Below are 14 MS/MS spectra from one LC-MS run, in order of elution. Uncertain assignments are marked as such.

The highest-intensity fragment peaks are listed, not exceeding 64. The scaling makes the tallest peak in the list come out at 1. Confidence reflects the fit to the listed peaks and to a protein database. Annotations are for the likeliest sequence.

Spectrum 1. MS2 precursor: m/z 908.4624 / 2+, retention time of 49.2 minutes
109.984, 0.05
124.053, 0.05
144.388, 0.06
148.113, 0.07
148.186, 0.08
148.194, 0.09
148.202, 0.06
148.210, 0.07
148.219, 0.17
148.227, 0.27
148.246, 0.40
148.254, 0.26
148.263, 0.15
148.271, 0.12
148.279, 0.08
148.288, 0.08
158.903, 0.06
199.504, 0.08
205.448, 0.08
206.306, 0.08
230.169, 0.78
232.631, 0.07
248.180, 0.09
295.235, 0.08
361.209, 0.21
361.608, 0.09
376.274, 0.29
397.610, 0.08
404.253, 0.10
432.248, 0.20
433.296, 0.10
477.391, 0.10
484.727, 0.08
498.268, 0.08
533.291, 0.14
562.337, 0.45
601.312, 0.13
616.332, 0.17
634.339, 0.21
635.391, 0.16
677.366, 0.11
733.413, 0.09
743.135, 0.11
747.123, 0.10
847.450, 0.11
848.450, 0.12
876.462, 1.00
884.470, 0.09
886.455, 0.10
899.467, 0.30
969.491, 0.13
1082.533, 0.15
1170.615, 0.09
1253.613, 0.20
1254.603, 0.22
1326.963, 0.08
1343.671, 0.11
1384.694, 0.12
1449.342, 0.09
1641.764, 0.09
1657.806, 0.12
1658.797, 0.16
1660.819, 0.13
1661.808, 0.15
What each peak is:
m/z 230.169: cleaved tag
m/z 361.209: b1
m/z 376.274: y1
m/z 404.253: a2
m/z 432.248: b2
m/z 533.291: b3
m/z 562.337: y3
m/z 616.332: b4-H2O
m/z 634.339: b4
m/z 677.366: y4
m/z 733.413: b5
m/z 848.450: b6
m/z 899.467: precursor-H2O++
m/z 1254.603: b9
m/z 1384.694: y10
Leading candidate: [+229.1629]-MATTVN[+0.9840]YQDGEK[+229.1629]
Assignment confidence: low
Alternative assignments: [+229.1629]-MATTVNYQ[+0.9840]DGEK[+229.1629] (low)

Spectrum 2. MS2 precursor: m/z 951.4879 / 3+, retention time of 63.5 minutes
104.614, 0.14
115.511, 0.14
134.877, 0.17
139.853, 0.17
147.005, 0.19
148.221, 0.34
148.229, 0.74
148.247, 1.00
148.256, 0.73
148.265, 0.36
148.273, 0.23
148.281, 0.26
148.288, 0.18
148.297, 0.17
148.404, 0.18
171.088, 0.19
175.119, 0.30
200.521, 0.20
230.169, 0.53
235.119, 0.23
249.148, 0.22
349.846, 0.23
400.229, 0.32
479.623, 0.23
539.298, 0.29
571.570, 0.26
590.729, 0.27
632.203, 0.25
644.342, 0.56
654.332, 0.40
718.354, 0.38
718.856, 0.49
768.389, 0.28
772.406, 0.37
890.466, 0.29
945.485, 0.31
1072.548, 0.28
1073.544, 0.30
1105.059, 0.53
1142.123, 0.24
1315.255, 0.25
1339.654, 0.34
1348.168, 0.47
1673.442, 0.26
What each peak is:
m/z 175.119: y1
m/z 230.169: cleaved tag
m/z 400.229: y3
m/z 539.298: y4-NH3
m/z 644.342: b4
m/z 718.354: b11++
m/z 718.856: b11++ M+1
m/z 772.406: b5
m/z 890.466: y14++
m/z 945.485: precursor-NH3+++
m/z 1072.548: b8
m/z 1073.544: b8 M+1
Leading candidate: [+229.1629]-LEGDQVNSPHEVLVEYQERPQR picked at isotope +1
Assignment confidence: very low
Alternative assignments: [+229.1629]-LEGDQVN[+0.9840]SPHEVLVEYQERPQR (very low)

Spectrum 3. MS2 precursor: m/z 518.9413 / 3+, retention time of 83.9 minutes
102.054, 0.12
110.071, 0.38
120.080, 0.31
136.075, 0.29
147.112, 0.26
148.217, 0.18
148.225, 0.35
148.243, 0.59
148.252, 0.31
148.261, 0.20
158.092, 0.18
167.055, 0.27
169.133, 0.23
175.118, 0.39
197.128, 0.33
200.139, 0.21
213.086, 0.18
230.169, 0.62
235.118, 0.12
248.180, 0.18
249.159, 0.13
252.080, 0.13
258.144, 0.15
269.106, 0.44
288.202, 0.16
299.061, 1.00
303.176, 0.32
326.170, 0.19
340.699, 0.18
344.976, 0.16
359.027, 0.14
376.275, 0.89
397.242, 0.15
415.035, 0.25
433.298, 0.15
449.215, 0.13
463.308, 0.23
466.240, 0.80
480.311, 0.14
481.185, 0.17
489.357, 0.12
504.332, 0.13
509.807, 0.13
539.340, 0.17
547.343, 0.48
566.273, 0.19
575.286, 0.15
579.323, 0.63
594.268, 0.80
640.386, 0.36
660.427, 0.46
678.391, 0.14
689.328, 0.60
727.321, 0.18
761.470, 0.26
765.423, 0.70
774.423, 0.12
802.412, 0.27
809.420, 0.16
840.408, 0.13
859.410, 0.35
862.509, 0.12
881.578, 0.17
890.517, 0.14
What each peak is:
m/z 110.071: Imm-H
m/z 136.075: Imm-Y
m/z 158.092: y1-NH3
m/z 175.118: y1
m/z 269.106: b2
m/z 303.176: y3
m/z 326.170: internal-PDI
m/z 397.242: internal-IPVS
m/z 449.215: y4-NH3
m/z 466.240: y4
m/z 481.185: b4
m/z 566.273: a5
m/z 579.323: y5
m/z 594.268: b5
m/z 678.391: y6
m/z 765.423: y7
m/z 859.410: b8-H2O
Leading candidate: MHPDIPVSVIYGAR
Assignment confidence: high
Chemical formula: C70H111N19O19S; Monoisotopic mass: 1553.8024 Da

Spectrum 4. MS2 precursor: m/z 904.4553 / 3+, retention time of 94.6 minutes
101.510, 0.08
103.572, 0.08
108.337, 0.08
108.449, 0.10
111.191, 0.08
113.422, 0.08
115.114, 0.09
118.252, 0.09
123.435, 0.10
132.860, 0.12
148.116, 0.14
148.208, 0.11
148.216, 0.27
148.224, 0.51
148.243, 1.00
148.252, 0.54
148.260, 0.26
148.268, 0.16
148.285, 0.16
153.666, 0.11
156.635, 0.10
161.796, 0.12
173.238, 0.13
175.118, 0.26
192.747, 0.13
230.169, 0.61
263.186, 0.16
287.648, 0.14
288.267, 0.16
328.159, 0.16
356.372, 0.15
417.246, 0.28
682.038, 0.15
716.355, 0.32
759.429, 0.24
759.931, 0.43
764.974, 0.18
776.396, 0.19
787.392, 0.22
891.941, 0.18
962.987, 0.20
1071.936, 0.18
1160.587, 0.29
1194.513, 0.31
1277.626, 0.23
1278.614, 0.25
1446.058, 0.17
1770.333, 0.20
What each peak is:
m/z 175.118: y1
m/z 230.169: cleaved tag
m/z 417.246: y3
m/z 716.355: y6
m/z 759.429: y11++
m/z 759.931: y11++ M+1
m/z 776.396: b10++
m/z 787.392: y7
m/z 962.987: b13++
m/z 1160.587: y10
m/z 1194.513: b9
Leading candidate: [+229.1629]-SMEQ[+0.9840]VC[+57.0215]GGDK[+229.1629]PYIAPSDLER
Assignment confidence: very low
Alternative assignments: [+229.1629]-SMEQVC[+57.0215]GGDK[+229.1629]PYIAPSDLER picked at isotope +1 (very low)

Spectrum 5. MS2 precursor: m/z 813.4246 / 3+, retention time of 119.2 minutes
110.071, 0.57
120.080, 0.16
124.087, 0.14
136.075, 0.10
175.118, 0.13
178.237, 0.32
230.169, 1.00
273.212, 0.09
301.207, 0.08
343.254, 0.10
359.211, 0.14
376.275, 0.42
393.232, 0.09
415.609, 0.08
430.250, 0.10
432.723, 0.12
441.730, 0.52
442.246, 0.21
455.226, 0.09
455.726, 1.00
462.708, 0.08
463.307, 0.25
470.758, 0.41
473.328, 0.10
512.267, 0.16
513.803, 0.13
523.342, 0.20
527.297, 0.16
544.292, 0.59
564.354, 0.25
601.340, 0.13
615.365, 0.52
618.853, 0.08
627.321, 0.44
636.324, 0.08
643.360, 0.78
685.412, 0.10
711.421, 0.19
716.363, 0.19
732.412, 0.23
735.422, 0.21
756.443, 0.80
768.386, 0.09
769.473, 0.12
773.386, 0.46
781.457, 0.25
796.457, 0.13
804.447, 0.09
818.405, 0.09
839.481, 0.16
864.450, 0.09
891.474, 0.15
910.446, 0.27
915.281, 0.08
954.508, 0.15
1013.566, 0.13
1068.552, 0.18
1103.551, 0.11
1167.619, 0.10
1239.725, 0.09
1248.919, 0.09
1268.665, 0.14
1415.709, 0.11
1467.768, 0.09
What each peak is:
m/z 110.071: Imm-H
m/z 120.080: Imm-F
m/z 230.169: cleaved tag
m/z 359.211: b1
m/z 376.275: y1
m/z 455.726: b6++
m/z 463.307: y2
m/z 512.267: b7++
m/z 564.354: y3
m/z 601.340: b3
m/z 627.321: b9-H2O++
m/z 636.324: b9++
m/z 711.421: y4
m/z 716.363: b4
m/z 773.386: b5
m/z 839.481: y5
m/z 910.446: b6
m/z 954.508: y6
m/z 1068.552: y7
m/z 1167.619: y8
m/z 1268.665: y9
Leading candidate: [+229.1629]-EIEN[+0.9840]GHIFTVNDQFTSK[+229.1629]
Assignment confidence: high
Chemical formula: C103[13C]8H170N24[15N]2O35; Monoisotopic mass: 2437.2531 Da

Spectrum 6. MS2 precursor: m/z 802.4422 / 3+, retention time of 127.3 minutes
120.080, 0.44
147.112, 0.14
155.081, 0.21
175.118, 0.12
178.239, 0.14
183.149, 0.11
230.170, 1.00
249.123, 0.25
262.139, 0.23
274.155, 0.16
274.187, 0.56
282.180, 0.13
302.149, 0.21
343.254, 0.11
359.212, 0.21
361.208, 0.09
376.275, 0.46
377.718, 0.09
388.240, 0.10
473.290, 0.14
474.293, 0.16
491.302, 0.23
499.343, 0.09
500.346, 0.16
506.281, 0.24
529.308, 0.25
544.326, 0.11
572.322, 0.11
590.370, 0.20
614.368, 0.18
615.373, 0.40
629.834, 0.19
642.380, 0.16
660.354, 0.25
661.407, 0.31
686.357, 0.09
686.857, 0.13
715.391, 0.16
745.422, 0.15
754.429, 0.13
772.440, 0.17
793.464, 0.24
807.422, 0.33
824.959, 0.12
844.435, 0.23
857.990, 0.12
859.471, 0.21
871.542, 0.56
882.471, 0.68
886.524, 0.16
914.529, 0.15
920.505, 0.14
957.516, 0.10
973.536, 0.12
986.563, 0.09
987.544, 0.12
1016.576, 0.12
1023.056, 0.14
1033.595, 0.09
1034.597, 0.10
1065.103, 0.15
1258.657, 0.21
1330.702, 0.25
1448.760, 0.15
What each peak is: -
Leading candidate: none found

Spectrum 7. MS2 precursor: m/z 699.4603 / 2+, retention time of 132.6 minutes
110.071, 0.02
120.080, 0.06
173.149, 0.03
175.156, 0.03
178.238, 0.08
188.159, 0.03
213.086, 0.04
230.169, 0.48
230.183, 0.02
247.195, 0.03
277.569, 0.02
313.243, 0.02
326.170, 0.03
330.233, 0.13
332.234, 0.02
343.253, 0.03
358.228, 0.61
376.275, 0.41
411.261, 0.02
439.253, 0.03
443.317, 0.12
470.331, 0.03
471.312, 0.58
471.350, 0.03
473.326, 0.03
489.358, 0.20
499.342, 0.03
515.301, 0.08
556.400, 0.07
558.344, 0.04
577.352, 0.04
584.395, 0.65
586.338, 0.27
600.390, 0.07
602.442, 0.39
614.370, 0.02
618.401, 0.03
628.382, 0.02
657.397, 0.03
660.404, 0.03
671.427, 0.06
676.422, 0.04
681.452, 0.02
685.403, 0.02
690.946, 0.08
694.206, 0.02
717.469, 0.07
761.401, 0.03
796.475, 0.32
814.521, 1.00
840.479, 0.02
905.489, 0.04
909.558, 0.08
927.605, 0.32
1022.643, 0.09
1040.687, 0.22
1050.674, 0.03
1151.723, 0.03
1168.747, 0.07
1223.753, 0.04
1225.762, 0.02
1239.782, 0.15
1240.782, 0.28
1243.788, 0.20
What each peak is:
m/z 213.086: internal-PD
m/z 230.169: cleaved tag
m/z 326.170: internal-LPD
m/z 330.233: a1
m/z 358.228: b1
m/z 376.275: y1
m/z 439.253: internal-ILPD
m/z 443.317: a2
m/z 471.312: b2
m/z 471.350: y2-H2O
m/z 489.358: y2
m/z 556.400: a3
m/z 584.395: b3
m/z 602.442: y3
m/z 681.452: b4
m/z 690.946: precursor-NH3++
m/z 717.469: y4
m/z 796.475: b5
m/z 814.521: y5
m/z 909.558: b6
m/z 927.605: y6
m/z 1022.643: b7
m/z 1040.687: y7
Leading candidate: [+229.1629]-QILPDILK[+229.1629]
Assignment confidence: high
Chemical formula: C60[13C]8H118N12[15N]2O16; Monoisotopic mass: 1396.9059 Da

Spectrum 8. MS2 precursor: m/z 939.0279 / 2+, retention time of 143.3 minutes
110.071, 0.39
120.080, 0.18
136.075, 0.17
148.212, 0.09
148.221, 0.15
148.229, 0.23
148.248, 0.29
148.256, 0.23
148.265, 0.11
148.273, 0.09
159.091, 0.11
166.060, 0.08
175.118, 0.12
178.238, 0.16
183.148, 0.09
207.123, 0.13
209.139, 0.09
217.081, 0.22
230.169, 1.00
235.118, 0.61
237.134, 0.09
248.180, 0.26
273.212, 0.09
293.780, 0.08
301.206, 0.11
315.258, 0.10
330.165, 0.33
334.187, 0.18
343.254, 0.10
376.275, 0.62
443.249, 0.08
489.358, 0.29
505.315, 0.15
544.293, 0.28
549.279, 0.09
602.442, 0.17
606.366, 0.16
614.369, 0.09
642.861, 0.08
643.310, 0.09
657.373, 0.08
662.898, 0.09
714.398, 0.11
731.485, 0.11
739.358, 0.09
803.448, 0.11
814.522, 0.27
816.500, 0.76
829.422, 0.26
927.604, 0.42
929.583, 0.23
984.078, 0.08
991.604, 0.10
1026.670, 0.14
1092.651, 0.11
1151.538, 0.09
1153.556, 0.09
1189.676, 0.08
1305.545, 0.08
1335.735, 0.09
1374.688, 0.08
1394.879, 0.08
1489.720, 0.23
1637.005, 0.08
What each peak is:
m/z 136.075: Imm-Y
m/z 217.081: b2
m/z 230.169: cleaved tag
m/z 330.165: b3
m/z 376.275: y1
m/z 443.249: b4
m/z 505.315: y2
m/z 606.366: y3
m/z 816.500: y5
m/z 929.583: y6
m/z 1092.651: y7
m/z 1335.735: y9
Leading candidate: SELLVDQYLPLTEK[+229.1629]
Assignment confidence: high
Chemical formula: C83[13C]4H142N17[15N]O27; Monoisotopic mass: 1876.0396 Da

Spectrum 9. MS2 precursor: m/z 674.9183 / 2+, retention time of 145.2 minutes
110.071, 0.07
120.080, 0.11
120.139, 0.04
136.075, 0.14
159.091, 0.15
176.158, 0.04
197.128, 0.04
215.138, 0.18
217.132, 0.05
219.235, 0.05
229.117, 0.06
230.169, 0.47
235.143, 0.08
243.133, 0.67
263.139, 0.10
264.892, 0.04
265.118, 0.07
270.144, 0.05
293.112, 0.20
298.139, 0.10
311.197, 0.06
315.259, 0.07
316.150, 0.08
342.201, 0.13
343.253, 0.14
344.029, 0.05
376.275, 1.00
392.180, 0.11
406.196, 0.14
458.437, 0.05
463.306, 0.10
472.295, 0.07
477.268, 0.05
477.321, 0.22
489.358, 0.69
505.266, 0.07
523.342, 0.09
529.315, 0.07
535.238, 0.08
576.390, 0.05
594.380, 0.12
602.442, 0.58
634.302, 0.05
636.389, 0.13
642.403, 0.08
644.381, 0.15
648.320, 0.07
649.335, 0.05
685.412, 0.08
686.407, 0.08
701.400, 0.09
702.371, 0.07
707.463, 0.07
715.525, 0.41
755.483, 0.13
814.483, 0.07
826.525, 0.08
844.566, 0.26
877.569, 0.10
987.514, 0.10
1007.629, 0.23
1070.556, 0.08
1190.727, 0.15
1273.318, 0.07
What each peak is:
m/z 136.075: Imm-Y
m/z 215.138: a2
m/z 229.117: internal-EV
m/z 230.169: cleaved tag
m/z 235.143: internal-VY-CO
m/z 243.133: b2
m/z 263.139: internal-VY
m/z 265.118: internal-YE-CO
m/z 293.112: internal-YE
m/z 342.201: b3
m/z 376.275: y1
m/z 392.180: internal-EVY
m/z 406.196: internal-YEL
m/z 477.268: a4
m/z 489.358: y2
m/z 505.266: b4
m/z 602.442: y3
m/z 634.302: b5
m/z 715.525: y4
m/z 844.566: y5
m/z 1007.629: y6
Leading candidate: LEVYELLLK[+229.1629]
Assignment confidence: high
Chemical formula: C62[13C]4H110N11[15N]O17; Monoisotopic mass: 1347.8216 Da

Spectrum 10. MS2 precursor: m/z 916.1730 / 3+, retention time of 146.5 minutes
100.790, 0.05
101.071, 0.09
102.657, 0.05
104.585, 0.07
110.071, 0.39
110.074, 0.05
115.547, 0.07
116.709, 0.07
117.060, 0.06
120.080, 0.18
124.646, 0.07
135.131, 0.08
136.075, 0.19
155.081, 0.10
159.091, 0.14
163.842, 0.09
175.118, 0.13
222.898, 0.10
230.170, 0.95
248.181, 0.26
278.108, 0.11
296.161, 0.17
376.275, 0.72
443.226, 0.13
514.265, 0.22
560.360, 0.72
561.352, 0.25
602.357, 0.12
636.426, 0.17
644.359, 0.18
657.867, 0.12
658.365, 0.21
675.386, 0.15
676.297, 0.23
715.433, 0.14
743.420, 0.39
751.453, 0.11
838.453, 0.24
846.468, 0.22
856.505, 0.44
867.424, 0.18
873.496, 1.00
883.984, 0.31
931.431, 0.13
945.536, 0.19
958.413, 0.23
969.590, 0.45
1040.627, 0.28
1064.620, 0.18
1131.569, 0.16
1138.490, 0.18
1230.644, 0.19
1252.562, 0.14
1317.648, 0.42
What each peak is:
m/z 136.075: Imm-Y
m/z 230.170: cleaved tag
m/z 376.275: y1
m/z 560.360: y3
m/z 644.359: b5
m/z 658.365: y4-NH3
m/z 675.386: y4
m/z 715.433: a6
m/z 743.420: b6
m/z 838.453: y5
m/z 856.505: b7
m/z 969.590: b8
m/z 1040.627: b9
m/z 1064.620: y7
m/z 1230.644: y22++
Leading candidate: [+229.1629]-GNVSGVLIAGGEN[+0.9840]GNIILYDPSK[+229.1629]
Assignment confidence: medium
Alternative assignments: [+229.1629]-GNVSGVLIAGGENGN[+0.9840]IILYDPSK[+229.1629] (very low)

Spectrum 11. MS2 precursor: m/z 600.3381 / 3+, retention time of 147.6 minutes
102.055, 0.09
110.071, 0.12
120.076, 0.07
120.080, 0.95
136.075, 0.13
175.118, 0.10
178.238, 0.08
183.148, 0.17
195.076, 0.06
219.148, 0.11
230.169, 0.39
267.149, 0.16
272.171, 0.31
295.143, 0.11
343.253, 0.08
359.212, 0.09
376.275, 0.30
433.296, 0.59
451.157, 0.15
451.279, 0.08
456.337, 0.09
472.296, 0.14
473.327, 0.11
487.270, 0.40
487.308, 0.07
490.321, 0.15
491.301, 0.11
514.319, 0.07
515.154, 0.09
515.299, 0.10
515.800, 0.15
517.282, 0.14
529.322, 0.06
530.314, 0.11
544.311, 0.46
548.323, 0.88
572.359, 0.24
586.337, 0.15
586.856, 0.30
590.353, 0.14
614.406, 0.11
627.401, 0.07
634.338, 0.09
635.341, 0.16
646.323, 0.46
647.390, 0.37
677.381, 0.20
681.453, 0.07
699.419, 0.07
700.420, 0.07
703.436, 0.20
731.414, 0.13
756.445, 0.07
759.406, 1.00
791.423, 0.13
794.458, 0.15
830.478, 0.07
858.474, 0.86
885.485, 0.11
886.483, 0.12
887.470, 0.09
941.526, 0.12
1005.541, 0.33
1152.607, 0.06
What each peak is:
m/z 102.055: Imm-E
m/z 120.080: Imm-F
m/z 230.169: cleaved tag
m/z 267.149: internal-FF-CO
m/z 295.143: internal-FF
m/z 376.275: y1
m/z 433.296: y2
m/z 517.282: b3
m/z 530.314: y3-H2O
m/z 548.323: y3
m/z 646.323: b4
m/z 647.390: y4
m/z 731.414: a5
m/z 759.406: b5
m/z 794.458: y5
m/z 830.478: a6
m/z 858.474: b6
m/z 941.526: y6
m/z 1005.541: b7
m/z 1152.607: b8
Leading candidate: [+229.1629]-TADELVFFVN[+0.9840]GK[+229.1629]
Assignment confidence: high
Chemical formula: C78[13C]8H133N15[15N]2O24; Monoisotopic mass: 1797.9918 Da

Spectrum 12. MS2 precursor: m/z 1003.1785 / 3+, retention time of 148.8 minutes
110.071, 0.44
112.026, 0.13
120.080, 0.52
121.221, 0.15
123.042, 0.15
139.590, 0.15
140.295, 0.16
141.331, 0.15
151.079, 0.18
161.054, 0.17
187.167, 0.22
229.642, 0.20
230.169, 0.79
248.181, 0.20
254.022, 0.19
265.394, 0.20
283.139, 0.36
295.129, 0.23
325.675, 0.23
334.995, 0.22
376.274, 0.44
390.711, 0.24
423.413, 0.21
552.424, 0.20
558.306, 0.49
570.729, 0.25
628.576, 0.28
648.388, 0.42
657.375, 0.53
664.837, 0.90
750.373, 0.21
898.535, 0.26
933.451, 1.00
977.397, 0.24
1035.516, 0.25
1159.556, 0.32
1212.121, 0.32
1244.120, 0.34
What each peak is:
m/z 110.071: Imm-H
m/z 230.169: cleaved tag
m/z 648.388: b4
m/z 750.373: b11-NH3++
m/z 898.535: b6
m/z 933.451: y16++
m/z 1035.516: y9
m/z 1244.120: b20++
Leading candidate: [+229.1629]-YLAALHENC[+57.0215]SQLIQTIEDTGTIMR picked at isotope +1
Assignment confidence: low

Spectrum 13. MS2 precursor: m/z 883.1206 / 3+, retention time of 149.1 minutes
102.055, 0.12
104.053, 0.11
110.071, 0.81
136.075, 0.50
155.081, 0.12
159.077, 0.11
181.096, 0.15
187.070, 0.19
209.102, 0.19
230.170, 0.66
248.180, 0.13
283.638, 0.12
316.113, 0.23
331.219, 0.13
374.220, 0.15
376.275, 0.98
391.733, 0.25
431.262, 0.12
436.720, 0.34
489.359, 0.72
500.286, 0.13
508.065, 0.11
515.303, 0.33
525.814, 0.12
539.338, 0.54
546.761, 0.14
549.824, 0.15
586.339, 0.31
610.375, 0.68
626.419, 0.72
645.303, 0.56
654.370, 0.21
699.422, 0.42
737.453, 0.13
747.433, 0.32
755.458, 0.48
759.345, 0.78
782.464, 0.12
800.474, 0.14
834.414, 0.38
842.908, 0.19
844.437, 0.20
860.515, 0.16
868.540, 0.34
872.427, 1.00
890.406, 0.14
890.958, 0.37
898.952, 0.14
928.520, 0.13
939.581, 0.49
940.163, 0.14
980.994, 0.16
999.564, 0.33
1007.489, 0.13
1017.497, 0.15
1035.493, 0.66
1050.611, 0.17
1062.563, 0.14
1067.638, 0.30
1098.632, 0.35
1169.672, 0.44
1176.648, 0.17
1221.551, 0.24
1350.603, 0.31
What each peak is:
m/z 102.055: Imm-E
m/z 104.053: Imm-M
m/z 110.071: Imm-H
m/z 136.075: Imm-Y
m/z 159.077: internal-GE-CO
m/z 187.070: internal-GE
m/z 230.170: cleaved tag
m/z 316.113: internal-GEE
m/z 331.219: a1
m/z 376.275: y1
m/z 489.359: y2
m/z 525.814: y7-NH3++
m/z 626.419: y3
m/z 645.303: b5
m/z 737.453: y4-H2O
m/z 755.458: y4
m/z 759.345: b6
m/z 844.437: a7
m/z 868.540: y5
m/z 872.427: b7
m/z 939.581: y6
m/z 1035.493: b8
m/z 1050.611: y7-NH3
m/z 1067.638: y7
m/z 1221.551: b10
m/z 1350.603: b11
Leading candidate: [+229.1629]-EGGGN[+0.9840]NLYGEEMVQALEHLK[+229.1629]
Assignment confidence: fairly high
Chemical formula: C109[13C]8H185N27[15N]2O38S; Monoisotopic mass: 2646.3365 Da

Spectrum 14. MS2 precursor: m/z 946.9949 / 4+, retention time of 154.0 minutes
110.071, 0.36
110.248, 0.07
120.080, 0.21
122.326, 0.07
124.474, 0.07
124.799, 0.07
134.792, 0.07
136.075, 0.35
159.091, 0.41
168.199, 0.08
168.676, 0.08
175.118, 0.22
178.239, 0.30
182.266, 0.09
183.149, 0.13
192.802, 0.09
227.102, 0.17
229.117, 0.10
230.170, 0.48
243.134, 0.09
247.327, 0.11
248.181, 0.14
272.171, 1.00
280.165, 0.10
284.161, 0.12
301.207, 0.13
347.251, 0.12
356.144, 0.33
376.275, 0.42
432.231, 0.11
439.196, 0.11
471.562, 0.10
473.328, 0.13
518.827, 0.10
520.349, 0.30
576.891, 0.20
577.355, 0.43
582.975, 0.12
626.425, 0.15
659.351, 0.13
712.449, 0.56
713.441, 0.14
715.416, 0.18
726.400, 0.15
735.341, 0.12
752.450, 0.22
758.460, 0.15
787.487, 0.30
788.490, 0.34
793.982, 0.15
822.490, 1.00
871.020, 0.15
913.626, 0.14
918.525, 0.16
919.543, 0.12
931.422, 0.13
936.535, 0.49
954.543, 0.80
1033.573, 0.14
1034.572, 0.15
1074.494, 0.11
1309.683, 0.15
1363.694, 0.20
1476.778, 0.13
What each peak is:
m/z 120.080: Imm-F
m/z 136.075: Imm-Y
m/z 159.091: Imm-W
m/z 175.118: y1
m/z 230.170: cleaved tag
m/z 272.171: y2
m/z 520.349: b5++
m/z 576.891: b6++
m/z 626.425: b7++
m/z 712.449: b9++
m/z 793.982: b10++
m/z 822.490: b11++
m/z 871.020: b12++
m/z 931.422: y8
m/z 936.535: b13++
Leading candidate: [+229.1629]-EK[+229.1629]IPIIVGDYGPMWVYPTSTFDC[+57.0215]VVADPR picked at isotope +1
Assignment confidence: fairly high
Chemical formula: C169[13C]8H269N37[15N]2O48S2; Monoisotopic mass: 3782.9458 Da

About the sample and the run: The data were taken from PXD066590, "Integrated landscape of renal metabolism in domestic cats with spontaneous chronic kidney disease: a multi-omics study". Organism of origin: Felis catus. Sample details: material: kidney cortex. Cleavage enzyme: trypsin. Mass spectrometer: Orbitrap Fusion Lumos.